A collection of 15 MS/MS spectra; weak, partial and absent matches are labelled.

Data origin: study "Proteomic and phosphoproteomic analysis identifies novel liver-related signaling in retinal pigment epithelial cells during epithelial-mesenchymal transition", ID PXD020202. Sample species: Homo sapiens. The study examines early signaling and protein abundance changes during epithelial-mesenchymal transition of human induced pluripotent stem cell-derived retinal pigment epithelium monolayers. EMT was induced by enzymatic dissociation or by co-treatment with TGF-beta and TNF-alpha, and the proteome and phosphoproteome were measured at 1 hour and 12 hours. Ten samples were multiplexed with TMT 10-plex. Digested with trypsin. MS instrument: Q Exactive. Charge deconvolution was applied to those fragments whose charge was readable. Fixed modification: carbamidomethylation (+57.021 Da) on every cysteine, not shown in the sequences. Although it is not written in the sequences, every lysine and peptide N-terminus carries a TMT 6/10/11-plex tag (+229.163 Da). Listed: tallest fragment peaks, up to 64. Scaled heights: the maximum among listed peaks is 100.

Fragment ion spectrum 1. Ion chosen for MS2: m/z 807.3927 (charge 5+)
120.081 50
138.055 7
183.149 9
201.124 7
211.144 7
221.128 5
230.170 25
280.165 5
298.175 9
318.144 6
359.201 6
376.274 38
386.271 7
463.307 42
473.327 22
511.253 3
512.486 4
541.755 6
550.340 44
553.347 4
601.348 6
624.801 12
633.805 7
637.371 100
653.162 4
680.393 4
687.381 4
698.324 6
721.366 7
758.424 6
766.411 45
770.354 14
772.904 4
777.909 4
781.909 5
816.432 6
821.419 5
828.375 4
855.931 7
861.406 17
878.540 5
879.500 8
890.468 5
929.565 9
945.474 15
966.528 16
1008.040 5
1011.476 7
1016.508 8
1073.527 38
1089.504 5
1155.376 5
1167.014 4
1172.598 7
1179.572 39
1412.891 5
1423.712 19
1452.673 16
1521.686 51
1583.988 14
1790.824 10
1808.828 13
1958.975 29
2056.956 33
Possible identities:
  RPSQSS(+79.97)QVSEGSLSSFTFPLSGSSTSESLESSSK, probability 45%
  RPSQS(+79.97)SQVSEGSLSSFTFPLSGSSTSESLESSSK, probability 25%
  RPSQSSQVS(+79.97)EGSLSSFTFPLSGSSTSESLESSSK, probability 10%
  RPS(+79.97)QSSQVSEGSLSSFTFPLSGSSTSESLESSSK, probability 10%
Positional isomers that this scan does not fully resolve.
Protein: Multiple PDZ domain protein (MPDZ, O75970)
Location: 1816-1849
Matched peaks under the best match: imm. F = 120.081, internal PL-CO = 183.149, internal SL = 201.124, internal PL = 211.144, intact tag = 230.170, internal PLS-H2O = 280.165, internal PLS = 298.175, y1 = 376.274, b1 = 386.271, y2 = 463.307, y3 = 550.340, b9-H2O^2+ = 624.801, b9^2+ = 633.805, y4 = 637.371, b10^2+ = 698.324, b12-H3PO4^2+ = 721.366, y5 = 766.411, b12^2+ = 770.354, b13-H3PO4^2+ = 777.909, b14-H3PO4^2+ = 821.419, b14-H2O^2+ = 861.406, y6 = 879.500, y7 = 966.528, b8 = 1179.572, b11 = 1452.673, b12-H2O = 1521.686, b15-H2O = 1808.828, y17 = 1958.975, b17-H2O = 2056.956

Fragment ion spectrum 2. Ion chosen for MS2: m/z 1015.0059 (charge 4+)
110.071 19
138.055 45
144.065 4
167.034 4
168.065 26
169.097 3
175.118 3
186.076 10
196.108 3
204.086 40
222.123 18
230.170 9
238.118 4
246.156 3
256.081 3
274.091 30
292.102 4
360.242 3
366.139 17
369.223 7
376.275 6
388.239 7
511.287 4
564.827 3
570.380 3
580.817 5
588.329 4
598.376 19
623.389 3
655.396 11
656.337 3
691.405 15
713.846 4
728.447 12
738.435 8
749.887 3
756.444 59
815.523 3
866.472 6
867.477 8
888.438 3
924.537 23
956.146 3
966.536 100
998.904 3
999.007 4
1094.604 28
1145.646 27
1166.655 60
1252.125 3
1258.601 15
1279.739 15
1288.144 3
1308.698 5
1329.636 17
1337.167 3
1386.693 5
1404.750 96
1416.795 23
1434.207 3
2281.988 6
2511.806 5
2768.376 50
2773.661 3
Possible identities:
  GTPLGTPATS(+79.97)PPPAPLCHSDDYVHISLPQATVTPPR, probability 80%
  GTPLGTPAT(+79.97)SPPPAPLCHSDDYVHISLPQATVTPPR, probability 10%
Positional isomers that this scan does not fully resolve.
Protein: Hamartin (TSC1, Q92574)
Location: 385-420
Matched peaks under the best match: imm. H = 110.071, internal PA = 169.097, y1 = 175.118, intact tag = 230.170, a2 = 360.242, y3 = 369.223, b2 = 388.239, a4 = 570.380, b4 = 598.376, b5 = 655.396, a6 = 728.447, b6-H2O = 738.435, b6 = 756.444, b8 = 924.537, y9 = 966.536, b10-H3PO4 = 1094.604, y11 = 1166.655, y22^2+ = 1252.125, y12 = 1279.739, b12 = 1386.693, y13 = 1416.795, y25 = 2768.376

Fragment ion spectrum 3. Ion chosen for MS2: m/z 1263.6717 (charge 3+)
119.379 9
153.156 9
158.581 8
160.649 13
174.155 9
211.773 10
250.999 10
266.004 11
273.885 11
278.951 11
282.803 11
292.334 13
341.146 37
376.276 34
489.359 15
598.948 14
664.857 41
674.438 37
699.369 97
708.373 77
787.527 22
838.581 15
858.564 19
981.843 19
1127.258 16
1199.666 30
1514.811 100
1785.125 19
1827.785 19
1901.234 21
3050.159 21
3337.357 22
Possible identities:
  KEPVGDDESVPENVLSFDDLTADALANLK, probability 90%
Calculated mass: 3787.9976 Da
Explained intensity: 64%
Protein: Serine--tRNA ligase, cytoplasmic (SARS1, P49591)
Location: 71-99
Matched peaks: internal PEN = 341.146, y1 = 376.276, y2 = 489.359, b8^2+ = 664.857, y4 = 674.438, b9-H2O^2+ = 699.369, b9^2+ = 708.373, y5 = 787.527, y6 = 858.564, b7 = 1199.666, b10 = 1514.811

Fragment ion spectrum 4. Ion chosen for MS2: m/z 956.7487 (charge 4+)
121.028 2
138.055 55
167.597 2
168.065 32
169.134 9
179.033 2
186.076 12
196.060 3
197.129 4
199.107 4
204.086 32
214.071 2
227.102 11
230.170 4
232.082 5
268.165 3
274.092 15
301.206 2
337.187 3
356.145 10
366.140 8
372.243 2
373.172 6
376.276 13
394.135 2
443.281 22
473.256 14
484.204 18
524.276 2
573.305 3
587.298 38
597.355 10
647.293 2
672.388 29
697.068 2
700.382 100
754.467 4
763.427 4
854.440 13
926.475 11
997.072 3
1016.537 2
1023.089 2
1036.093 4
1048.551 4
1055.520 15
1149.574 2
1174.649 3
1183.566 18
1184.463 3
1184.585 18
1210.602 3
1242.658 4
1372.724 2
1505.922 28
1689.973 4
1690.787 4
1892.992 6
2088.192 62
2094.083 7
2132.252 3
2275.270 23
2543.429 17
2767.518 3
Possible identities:
  AGDNIPEEQPVASTPTTVS(+79.97)DGENKKDK, probability 35%
  AGDNIPEEQPVAST(+79.97)PTTVSDGENKKDK, probability 20%
  AGDNIPEEQPVASTPT(+79.97)TVSDGENKKDK, probability 15%
  AGDNIPEEQPVASTPTT(+79.97)VSDGENKKDK, probability 10%
Positional isomers that this scan does not fully resolve.
Matched peaks under the best match: internal PV-CO = 169.134, internal PV = 197.129, internal TP = 199.107, internal PE = 227.102, intact tag = 230.170, internal PVA = 268.165, b1 = 301.206, internal PEE = 356.145, y1 = 376.276, b3 = 473.256, internal PEEQ = 484.204, b4 = 587.298, a5 = 672.388, b5 = 700.382, b7 = 926.475, b8 = 1055.520, y7 = 1505.922, y9-H3PO4 = 1689.973, y13-H3PO4 = 2088.192, y18-H3PO4 = 2543.429

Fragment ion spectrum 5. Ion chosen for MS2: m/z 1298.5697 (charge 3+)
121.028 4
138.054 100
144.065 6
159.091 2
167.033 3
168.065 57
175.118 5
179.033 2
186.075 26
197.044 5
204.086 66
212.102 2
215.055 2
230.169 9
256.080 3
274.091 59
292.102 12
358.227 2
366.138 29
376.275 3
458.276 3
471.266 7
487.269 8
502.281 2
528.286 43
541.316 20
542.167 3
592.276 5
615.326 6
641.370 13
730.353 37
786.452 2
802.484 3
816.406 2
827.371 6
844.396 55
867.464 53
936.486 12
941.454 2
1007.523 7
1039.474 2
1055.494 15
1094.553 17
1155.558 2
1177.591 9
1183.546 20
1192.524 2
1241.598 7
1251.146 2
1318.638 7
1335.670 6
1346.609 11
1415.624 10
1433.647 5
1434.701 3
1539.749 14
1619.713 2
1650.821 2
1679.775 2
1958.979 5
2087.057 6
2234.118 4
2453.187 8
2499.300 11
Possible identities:
  GAEQDNPNQYSWGENYAGSSGLM(+15.99)SAS(+79.97)PELGPAQR, probability 99%
Calculated mass: 3892.6839 Da
Explained intensity: 42%
Protein: 4'-phosphopantetheine phosphatase (PANK4, Q9NVE7)
Location: 368-401
Matched peaks: imm. W = 159.091, y1 = 175.118, internal NP = 212.102, intact tag = 230.169, b2 = 358.227, y4 = 471.266, b3 = 487.269, y5 = 528.286, b4 = 615.326, y6 = 641.370, b5 = 730.353, a6 = 816.406, b6-NH3 = 827.371, b6 = 844.396, y8 = 867.464, y9-H3PO4 = 936.486, b7 = 941.454, y10-H3PO4 = 1007.523, b8 = 1055.494, y11-H3PO4 = 1094.553, a9 = 1155.558, b9 = 1183.546, y11 = 1192.524, y12-H3PO4 = 1241.598, b10 = 1346.609, b11-H2O = 1415.624, b11 = 1433.647, b12 = 1619.713

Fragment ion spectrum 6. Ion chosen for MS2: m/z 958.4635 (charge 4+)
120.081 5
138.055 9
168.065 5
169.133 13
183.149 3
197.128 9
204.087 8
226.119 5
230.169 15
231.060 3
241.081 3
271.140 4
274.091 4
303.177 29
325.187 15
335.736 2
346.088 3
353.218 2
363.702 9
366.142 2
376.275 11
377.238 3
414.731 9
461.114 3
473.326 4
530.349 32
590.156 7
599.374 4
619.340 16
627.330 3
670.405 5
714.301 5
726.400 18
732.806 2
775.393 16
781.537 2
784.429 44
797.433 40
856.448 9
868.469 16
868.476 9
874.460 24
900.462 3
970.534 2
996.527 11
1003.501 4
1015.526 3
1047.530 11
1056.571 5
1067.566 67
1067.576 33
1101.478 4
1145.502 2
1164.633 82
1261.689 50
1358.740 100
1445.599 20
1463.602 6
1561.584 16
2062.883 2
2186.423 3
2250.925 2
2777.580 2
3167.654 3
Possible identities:
  FQNSS(+79.97)VEDDDDVVFIEPVQPPPPSVPVVADQR, probability 45%
  FQNS(+79.97)SVEDDDDVVFIEPVQPPPPSVPVVADQR, probability 45%
Positional isomers that this scan does not fully resolve.
Protein: Zinc finger MYM-type protein 2 (ZMYM2, Q9UBW7)
Location: 49-80
Matched peaks under the best match: imm. F = 120.081, internal PV-CO = 169.133, internal PV = 197.128, internal QP = 226.119, intact tag = 230.169, internal DD = 231.060, y2 = 303.177, internal PVQ = 325.187, internal DDD = 346.088, b1 = 377.238, internal DDDD = 461.114, b3 = 619.340, b5-H3PO4 = 775.393, y7 = 784.429, b6-H3PO4 = 874.460, y9 = 970.534, b7-H3PO4 = 1003.501, y10 = 1067.576, b7 = 1101.478, y11 = 1164.633, y12 = 1261.689, y13 = 1358.740, b11-H3PO4 = 1463.602, b11 = 1561.584

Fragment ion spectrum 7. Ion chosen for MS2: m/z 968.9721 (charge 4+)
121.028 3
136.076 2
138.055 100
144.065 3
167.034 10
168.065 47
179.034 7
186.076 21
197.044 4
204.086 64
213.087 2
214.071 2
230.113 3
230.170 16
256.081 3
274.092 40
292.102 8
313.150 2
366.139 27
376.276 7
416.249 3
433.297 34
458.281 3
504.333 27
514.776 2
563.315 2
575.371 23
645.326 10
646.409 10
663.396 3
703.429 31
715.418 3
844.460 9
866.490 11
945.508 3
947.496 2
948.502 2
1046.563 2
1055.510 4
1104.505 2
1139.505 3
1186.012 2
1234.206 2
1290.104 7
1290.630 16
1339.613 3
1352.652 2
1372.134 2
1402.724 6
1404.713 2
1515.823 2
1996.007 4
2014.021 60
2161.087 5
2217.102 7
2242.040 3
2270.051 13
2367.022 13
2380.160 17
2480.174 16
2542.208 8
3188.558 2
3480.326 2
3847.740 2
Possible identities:
  LDGSLETTNEILDS(+79.97)ASHDCPLVTQTYGAAAGK, probability 50%
  LDGSLETTNEILDSAS(+79.97)HDCPLVTQTYGAAAGK, probability 45%
Positional isomers that this scan does not fully resolve.
Protein: WD repeat domain phosphoinositide-interacting protein 2 (WIPI2, Q9Y4P8)
Location: 375-406
Matched peaks under the best match: imm. Y = 136.076, intact tag = 230.170, y1 = 376.276, y2 = 433.297, b2 = 458.281, y3 = 504.333, y4 = 575.371, y5 = 646.409, y6 = 703.429, b5 = 715.418, b6 = 844.460, y7 = 866.490, b7 = 945.508, b8 = 1046.563, b18-H3PO4^2+ = 1055.510, b18^2+ = 1104.505, b11 = 1402.724, b19-H3PO4 = 2270.051, b21-H3PO4 = 2480.174

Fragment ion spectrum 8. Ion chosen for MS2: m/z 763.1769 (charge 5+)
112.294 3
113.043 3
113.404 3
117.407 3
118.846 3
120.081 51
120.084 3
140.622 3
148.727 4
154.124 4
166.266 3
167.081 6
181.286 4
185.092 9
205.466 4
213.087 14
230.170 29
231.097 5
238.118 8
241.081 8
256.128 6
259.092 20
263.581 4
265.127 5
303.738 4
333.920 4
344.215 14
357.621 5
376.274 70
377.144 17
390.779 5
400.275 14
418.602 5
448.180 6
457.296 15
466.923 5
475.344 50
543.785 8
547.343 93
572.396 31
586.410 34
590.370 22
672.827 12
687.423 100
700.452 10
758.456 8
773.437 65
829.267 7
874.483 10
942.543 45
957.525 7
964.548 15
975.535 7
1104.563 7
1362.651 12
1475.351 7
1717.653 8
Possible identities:
  IGFPETTEEELEEIASENSDCIFPSAPDVK, probability 90%
Calculated mass: 3810.8439 Da
Explained intensity: 73%
Protein: Serine-threonine kinase receptor-associated protein (STRAP, Q9Y3F4)
Location: 320-349
Matched peaks: imm. F = 120.081, internal PS-H2O = 167.081, internal PS = 185.092, internal PD = 213.087, intact tag = 230.170, internal ET = 231.097, internal PSA-H2O = 238.118, internal EE-H2O = 241.081, internal PSA = 256.128, internal EE = 259.092, y4^2+ = 344.215, y1 = 376.274, b2 = 400.275, y2 = 475.344, b3 = 547.343, y3 = 590.370, y4 = 687.423, y5 = 758.456, b5 = 773.437, b6 = 874.483, y7 = 942.543, b7-H2O = 957.525, b7 = 975.535, b10 = 1362.651

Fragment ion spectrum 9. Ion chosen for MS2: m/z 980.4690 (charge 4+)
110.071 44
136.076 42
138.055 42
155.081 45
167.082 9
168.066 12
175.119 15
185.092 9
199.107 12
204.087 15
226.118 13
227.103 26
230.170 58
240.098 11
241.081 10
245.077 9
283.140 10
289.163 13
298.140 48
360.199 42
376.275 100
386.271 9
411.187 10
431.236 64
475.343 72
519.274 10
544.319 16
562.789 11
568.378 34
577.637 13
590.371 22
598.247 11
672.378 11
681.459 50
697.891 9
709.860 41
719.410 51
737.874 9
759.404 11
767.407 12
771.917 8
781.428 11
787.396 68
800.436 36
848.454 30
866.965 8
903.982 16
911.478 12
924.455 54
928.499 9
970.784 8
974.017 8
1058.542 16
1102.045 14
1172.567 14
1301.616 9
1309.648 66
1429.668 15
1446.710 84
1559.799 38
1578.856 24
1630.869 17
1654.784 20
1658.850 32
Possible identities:
  RLS(+79.97)LPNTAWGSPSPEAAGYPGAGAEDEQQQLAANR, probability 45%
  RLSLPNTAWGS(+79.97)PSPEAAGYPGAGAEDEQQQLAANR, probability 40%
  RLSLPNT(+79.97)AWGSPSPEAAGYPGAGAEDEQQQLAANR, probability 10%
Positional isomers that this scan does not fully resolve.
Protein: Protein MTSS 2 (MTSS2, Q765P7)
Location: 637-671
Matched peaks under the best match: imm. Y = 136.076, y1 = 175.119, internal PGA = 226.118, intact tag = 230.170, internal PGAG = 283.140, y2 = 289.163, internal PEA = 298.140, y3 = 360.199, b1 = 386.271, internal PSPE = 411.187, y4 = 431.236, y5 = 544.319, b3-H3PO4 = 568.378, y6 = 672.378, b4-H3PO4 = 681.459, b11-H3PO4^2+ = 697.891, b11-H2O^2+ = 737.874, y7 = 800.436, y8-NH3 = 911.478, y8 = 928.499, b17-H3PO4^2+ = 974.017, y10 = 1172.567, y11 = 1301.616, b24^2+ = 1309.648, y13 = 1429.668, b13-H3PO4 = 1578.856, y16 = 1654.784

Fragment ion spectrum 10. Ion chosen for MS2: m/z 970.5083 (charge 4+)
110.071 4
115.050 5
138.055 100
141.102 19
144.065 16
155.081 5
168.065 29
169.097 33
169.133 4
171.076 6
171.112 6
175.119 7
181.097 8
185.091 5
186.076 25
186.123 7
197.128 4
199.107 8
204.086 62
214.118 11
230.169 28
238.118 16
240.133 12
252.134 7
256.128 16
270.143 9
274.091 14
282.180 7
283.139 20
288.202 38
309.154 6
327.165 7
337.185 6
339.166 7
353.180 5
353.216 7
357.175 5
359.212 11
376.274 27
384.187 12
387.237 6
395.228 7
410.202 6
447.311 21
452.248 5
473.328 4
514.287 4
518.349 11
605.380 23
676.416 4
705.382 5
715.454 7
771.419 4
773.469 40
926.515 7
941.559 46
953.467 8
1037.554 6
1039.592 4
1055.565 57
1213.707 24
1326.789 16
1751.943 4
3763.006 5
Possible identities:
  EVSSRPST(+79.97)PGLSVVSGISATSEDIPNKIEDLR, probability 55%
  EVSSRPS(+79.97)TPGLSVVSGISATSEDIPNKIEDLR, probability 15%
  EVSSRPSTPGLS(+79.97)VVSGISATSEDIPNKIEDLR, probability 10%
Positional isomers that this scan does not fully resolve.
Matched peaks under the best match: y1 = 175.119, intact tag = 230.169, y2 = 288.202, b1 = 359.212, b12-H3PO4^2+ = 705.382, b5-NH3 = 771.419, b8-H3PO4 = 1055.565, y8 = 1213.707, y9 = 1326.789, b16-H3PO4 = 1751.943

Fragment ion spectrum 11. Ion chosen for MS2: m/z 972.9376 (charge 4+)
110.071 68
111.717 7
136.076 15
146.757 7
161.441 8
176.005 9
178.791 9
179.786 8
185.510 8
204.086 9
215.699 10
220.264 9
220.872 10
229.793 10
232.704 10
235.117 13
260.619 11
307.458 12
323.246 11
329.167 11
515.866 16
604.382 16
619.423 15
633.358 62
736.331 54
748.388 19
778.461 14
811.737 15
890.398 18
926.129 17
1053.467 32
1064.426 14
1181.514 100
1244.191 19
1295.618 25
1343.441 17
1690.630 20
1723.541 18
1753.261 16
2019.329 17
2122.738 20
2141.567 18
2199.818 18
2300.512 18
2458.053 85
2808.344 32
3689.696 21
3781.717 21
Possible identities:
  CVCSPGYQLHPSQAYCTDDNECLRDPCK, probability 90%
Calculated mass: 3887.7200 Da
Explained intensity: 46%
Protein: Latent-transforming growth factor beta-binding protein 2 (LTBP2, Q14767)
Location: 870-897
Matched peaks: imm. H = 110.071, imm. Y = 136.076, internal HP = 235.117, y3 = 633.358, b4 = 736.331, y4 = 748.388, b6 = 890.398, b7 = 1053.467, b8 = 1181.514, y18 = 2458.053

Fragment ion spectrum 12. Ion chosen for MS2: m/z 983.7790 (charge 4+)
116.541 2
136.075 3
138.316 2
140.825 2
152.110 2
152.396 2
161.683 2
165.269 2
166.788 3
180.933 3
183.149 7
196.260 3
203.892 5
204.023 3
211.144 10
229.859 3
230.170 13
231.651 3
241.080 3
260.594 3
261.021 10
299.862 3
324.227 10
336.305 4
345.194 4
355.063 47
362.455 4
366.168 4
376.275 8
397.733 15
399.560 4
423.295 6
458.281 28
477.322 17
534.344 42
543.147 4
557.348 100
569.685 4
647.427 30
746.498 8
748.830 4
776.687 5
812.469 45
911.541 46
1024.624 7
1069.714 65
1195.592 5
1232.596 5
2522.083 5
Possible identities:
  DLVPTGVLVTNGDYDQEQFADNQIPLLVIGTK via the M+1 peak, probability 90%
Calculated mass: 3930.1032 Da
Explained intensity: 73%
Matched peaks: imm. Y = 136.075, internal IP-CO = 183.149, internal IP = 211.144, intact tag = 230.170, internal IPL = 324.227, b1 = 345.194, y1 = 376.275, internal PLLV = 423.295, b2 = 458.281, y2 = 477.322, y3 = 534.344, b3 = 557.348, y4 = 647.427, y5 = 746.498, b6 = 812.469, b7 = 911.541, b8 = 1024.624, y8 = 1069.714

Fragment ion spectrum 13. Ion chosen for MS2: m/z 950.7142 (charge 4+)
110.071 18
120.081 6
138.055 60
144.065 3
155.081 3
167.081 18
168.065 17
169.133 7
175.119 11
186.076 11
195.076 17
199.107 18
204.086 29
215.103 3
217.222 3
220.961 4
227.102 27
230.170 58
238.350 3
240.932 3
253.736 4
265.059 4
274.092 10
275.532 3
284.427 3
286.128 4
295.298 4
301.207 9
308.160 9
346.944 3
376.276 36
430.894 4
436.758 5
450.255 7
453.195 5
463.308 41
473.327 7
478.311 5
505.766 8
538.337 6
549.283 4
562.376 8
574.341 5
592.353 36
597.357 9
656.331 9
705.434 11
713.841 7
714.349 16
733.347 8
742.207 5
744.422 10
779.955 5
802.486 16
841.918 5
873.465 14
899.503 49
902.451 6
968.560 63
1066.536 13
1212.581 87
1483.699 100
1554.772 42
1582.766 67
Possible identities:
  APQAFEHSDVDGVVTSTDPVPEPEPS(+79.97)PLESK, probability 99%
Calculated mass: 3798.8283 Da
Explained intensity: 67%
Protein: Junctional cadherin 5-associated protein (JCAD, Q9P266)
Location: 1169-1199
Matched peaks: imm. H = 110.071, imm. F = 120.081, internal PE-CO = 199.107, internal DV = 215.103, internal PE = 227.102, intact tag = 230.170, internal PS(+79.97) = 265.059, b1 = 301.207, y1 = 376.276, internal PEPE = 453.195, y2 = 463.308, b7^2+ = 505.766, b8^2+ = 549.283, y3-H2O = 574.341, y3 = 592.353, b4 = 597.357, b10^2+ = 656.331, y4 = 705.434, b11^2+ = 713.841, b12-H2O^2+ = 733.347, b5 = 744.422, y5 = 802.486, b6 = 873.465, y7-H3PO4 = 968.560, y7 = 1066.536, b9 = 1212.581, b12 = 1483.699, a13 = 1554.772, b13 = 1582.766

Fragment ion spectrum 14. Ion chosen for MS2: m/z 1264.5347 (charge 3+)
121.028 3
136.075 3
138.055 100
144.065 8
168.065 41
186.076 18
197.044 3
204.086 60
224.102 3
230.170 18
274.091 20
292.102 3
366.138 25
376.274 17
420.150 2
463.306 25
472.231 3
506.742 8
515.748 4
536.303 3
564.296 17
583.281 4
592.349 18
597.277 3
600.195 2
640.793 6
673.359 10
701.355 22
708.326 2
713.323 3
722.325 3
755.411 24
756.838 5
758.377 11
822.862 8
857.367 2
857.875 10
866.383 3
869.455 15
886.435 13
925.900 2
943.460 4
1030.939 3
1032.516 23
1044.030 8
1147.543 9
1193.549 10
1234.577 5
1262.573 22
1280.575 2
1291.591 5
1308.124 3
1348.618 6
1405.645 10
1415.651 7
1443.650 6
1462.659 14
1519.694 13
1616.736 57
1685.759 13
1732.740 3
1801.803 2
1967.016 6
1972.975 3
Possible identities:
  GYNHGQGSYSYSNSYNS(+79.97)PGGGGGSDYNYESK, probability 75%
  GYNHGQGSYSYS(+79.97)NSYNSPGGGGGSDYNYESK, probability 10%
  GYNHGQGSYSYSNSY(+79.97)NSPGGGGGSDYNYESK, probability 5%
Positional isomers that this scan does not fully resolve.
Protein: Interleukin enhancer-binding factor 3 (ILF3, Q12906)
Location: 776-806
Matched peaks under the best match: imm. Y = 136.075, intact tag = 230.170, y1 = 376.274, y2 = 463.306, b7^2+ = 472.231, b8-H2O^2+ = 506.742, b8^2+ = 515.748, a3 = 536.303, b3 = 564.296, y3 = 592.349, b9^2+ = 597.277, b10^2+ = 640.793, a4 = 673.359, b4 = 701.355, b11-H2O^2+ = 713.323, b11^2+ = 722.325, y4 = 755.411, b12-H2O^2+ = 756.838, b5 = 758.377, b13^2+ = 822.862, b14-H2O^2+ = 857.367, b14^2+ = 866.383, y5 = 869.455, b6 = 886.435, b7 = 943.460, y6 = 1032.516, y7 = 1147.543, b9 = 1193.549, y8 = 1234.577, b10-H2O = 1262.573, b10 = 1280.575, y9 = 1291.591, y10 = 1348.618, y11 = 1405.645, a11 = 1415.651, b11 = 1443.650, y12 = 1462.659, y13 = 1519.694, y14 = 1616.736, y15-H3PO4 = 1685.759

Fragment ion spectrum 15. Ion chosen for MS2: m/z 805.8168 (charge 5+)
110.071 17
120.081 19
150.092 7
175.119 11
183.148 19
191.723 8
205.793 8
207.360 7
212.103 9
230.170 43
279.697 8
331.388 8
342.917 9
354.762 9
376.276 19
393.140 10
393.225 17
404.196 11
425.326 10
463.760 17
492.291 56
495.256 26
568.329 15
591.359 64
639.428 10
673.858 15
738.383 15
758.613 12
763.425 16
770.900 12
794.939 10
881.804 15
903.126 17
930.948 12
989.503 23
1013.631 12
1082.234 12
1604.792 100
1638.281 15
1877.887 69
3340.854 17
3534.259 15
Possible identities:
  FSQM(+15.99)LHPIFEEASDVIKEEFPNENQVVFAR, probability 90%
Calculated mass: 4024.0446 Da
Explained intensity: 59%
Protein: Endoplasmic reticulum resident protein 44 (ERP44, Q9BS26)
Location: 60-89
Matched peaks: imm. H = 110.071, imm. F = 120.081, y1 = 175.119, internal PN = 212.103, intact tag = 230.170, y3 = 393.225, y4 = 492.291, b6^2+ = 495.256, y5 = 591.359, b9^2+ = 673.858, b10^2+ = 738.383, b6 = 989.503, b11 = 1604.792, b14 = 1877.887